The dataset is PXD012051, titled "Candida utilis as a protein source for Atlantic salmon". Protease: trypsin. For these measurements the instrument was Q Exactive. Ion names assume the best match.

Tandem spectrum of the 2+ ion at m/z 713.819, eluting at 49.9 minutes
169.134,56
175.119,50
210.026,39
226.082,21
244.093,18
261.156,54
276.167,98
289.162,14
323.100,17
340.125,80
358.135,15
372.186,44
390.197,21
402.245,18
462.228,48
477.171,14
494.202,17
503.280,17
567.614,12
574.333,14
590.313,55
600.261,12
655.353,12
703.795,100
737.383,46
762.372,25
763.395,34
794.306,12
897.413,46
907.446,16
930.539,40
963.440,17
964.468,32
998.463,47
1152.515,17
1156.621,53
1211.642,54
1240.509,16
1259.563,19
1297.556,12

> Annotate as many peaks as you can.
261.16 -> y2 +NK | 390.20 -> y3 +E | 503.28 -> y4 +L | 590.31 -> y5 +S | 737.38 -> y6 +F | 897.41 -> y7 +C(+57.02) | 998.46 -> y8 +T | 244.09 -> b2 +EN | 358.14 -> b3 +N | 372.19 -> y3-H2O | 226.08 -> b2-H2O | 340.13 -> b3-H2O

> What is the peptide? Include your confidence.
1. ENNATC(+57.02)FSLENK - high

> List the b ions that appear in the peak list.
b2 and b3.

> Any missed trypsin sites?
Missed cleavages: none.